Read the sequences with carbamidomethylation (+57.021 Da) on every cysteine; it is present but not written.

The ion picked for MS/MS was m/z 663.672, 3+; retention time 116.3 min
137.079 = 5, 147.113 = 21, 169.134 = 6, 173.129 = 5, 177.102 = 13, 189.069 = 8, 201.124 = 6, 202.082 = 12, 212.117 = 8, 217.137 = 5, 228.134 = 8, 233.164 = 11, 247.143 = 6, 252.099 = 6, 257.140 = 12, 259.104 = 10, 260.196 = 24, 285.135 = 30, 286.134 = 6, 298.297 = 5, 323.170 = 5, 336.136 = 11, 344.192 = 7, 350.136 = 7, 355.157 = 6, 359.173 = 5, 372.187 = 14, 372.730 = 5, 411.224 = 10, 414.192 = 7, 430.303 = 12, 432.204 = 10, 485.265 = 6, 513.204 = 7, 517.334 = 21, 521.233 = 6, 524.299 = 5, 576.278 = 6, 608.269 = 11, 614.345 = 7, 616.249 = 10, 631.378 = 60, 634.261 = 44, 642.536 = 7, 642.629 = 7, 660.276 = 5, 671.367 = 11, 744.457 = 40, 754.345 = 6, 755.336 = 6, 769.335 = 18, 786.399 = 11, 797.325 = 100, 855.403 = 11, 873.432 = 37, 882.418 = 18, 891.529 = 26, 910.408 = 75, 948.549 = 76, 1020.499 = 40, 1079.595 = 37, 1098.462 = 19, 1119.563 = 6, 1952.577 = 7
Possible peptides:
* HFFSDYLMGFINSGILK, probability 0.99
Chemical formula: C95H137N21O24S
Theoretical neutral mass: 1987.9866 Da
Intensity explained: 71%
Cleavages seen: 13 of 16
Protein: Lymphocyte antigen 6H (Ly6h, Q9WUC3)
Protein positions: 82-98
Precursor neutral mass: 1987.994 Da
Peak assignments: 147.113 y1, 189.069 internal MG, 202.082 internal NS, 228.134 internal IN, 257.140 a2, 259.104 internal NSG, 260.196 y2, 285.135 b2, 336.136 internal MGF, 350.136 internal FSD, 372.187 internal INSG, 372.730 y7^2, 414.192 b3-H2O, 430.303 y4, 432.204 b3, 517.334 y5, 521.233 b8^2, 614.345 y6-NH3, 616.249 b5-H2O, 631.378 y6, 634.261 b5, 744.457 y7, 769.335 a6, 797.325 b6, 882.418 a7, 891.529 y8, 910.408 b7, 948.549 y9, 1079.595 y10, 1098.462 b9

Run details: The sample derives from Mus musculus. Experimental condition: material: brain tryptic digest; dose: 100 ng peptide injected. Cleaved with trypsin. How were the spectra acquired? On Q Exactive, using HCD.